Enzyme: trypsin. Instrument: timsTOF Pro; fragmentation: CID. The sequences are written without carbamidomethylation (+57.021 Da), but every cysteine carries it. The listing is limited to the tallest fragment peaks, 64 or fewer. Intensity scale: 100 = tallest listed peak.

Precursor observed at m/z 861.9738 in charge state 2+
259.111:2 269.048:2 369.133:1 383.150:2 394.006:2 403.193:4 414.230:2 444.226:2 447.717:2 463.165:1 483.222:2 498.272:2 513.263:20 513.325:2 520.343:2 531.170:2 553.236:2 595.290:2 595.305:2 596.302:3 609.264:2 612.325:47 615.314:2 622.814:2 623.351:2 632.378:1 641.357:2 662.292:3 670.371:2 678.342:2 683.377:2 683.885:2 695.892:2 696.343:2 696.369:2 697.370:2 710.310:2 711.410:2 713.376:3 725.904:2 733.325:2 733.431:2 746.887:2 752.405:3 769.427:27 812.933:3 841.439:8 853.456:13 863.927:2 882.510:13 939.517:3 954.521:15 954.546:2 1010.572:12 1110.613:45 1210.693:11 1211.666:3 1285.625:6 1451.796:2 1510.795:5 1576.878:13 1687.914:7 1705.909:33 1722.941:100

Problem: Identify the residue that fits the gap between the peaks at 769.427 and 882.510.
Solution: The two peaks differ by 113.083; this matches leucine or isoleucine (L/I), residue mass 113.084.

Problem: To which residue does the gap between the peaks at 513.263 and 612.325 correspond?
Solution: Observed difference: 99.062. Matching residue: valine (V). Residue mass: 99.068.

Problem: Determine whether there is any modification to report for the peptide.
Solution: None.

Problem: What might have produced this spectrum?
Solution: VLDNAVTQIRPLQQQ, 0.99

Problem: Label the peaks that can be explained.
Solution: 403.193 is y3, 769.427 is y6, 882.510 is y7, 1010.572 is y8, 1210.693 is y10, 641.357 is y11^2, 1510.795 is y13, 513.263 is b5, 612.325 is b6, 713.376 is b7, 841.439 is b8, 954.521 is b9, 1110.613 is b10, 1576.878 is b14, 596.302 is y5-NH3, 752.405 is y6-NH3, 746.887 is y13-H2O^2, 595.305 is b6-NH3, 696.369 is b7-NH3, 853.456 is prec-NH3^2, 1722.941 is prec

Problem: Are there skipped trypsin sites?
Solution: No.

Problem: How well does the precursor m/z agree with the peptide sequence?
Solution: Theoretical m/z 861.9785; mass error -5.4 ppm.

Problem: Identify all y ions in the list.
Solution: y3, y6, y7, y8, y10, y11 and y13.

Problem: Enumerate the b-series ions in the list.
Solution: b5, b6, b7, b8, b9, b10 and b14.